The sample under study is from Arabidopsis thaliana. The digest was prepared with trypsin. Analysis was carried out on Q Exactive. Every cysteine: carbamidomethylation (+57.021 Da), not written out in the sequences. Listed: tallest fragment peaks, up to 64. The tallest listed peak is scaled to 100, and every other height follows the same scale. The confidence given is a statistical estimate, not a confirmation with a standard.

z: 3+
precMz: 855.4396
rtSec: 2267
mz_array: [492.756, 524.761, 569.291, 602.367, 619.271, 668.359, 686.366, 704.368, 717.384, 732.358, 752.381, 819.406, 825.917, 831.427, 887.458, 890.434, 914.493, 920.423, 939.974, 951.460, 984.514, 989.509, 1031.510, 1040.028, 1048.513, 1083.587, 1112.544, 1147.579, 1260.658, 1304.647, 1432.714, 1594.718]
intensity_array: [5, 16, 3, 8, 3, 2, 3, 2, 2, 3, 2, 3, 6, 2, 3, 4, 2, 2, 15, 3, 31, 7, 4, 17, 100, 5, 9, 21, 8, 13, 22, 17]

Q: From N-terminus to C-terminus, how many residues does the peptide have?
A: The peptide has 24 residues.

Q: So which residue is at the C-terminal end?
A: Lysine [K].

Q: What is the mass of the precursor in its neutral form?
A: By the relation M = (m/z − 1.00728) × 3, M is 2563.297 Da.

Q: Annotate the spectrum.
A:
602.367: y5
717.384: y6
951.460: y8
1048.513: y9
524.761: y9 2+
1147.579: y10
1260.658: y11
1432.714: y13
752.381: y14 2+
825.917: y15 2+
890.434: y16 2+
939.974: y17 2+
989.509: y18 2+
1040.028: y19 2+
686.366: b7
914.493: b9
1304.647: b13
887.458: y8-CH4SO
984.514: y9-CH4SO
1083.587: y10-CH4SO
1031.510: y19-NH3 2+
569.291: b6-H2O
668.359: b7-H2O

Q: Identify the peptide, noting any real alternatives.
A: LGSEVTVVEFAGDIVPSM(ox)DGEIRK [99%]

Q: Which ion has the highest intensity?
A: m/z 1048.513 is y9: the last 9 residues (PSMDGEIRK), charge 1+.

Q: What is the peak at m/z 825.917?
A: m/z 825.917: y15 2+, the last 15 residues (FAGDIVPSMDGEIRK), charge 2+.

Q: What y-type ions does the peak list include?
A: y5, y6, y8, y9, y10, y11, y13, y14, y15, y16, y17, y18 and y19.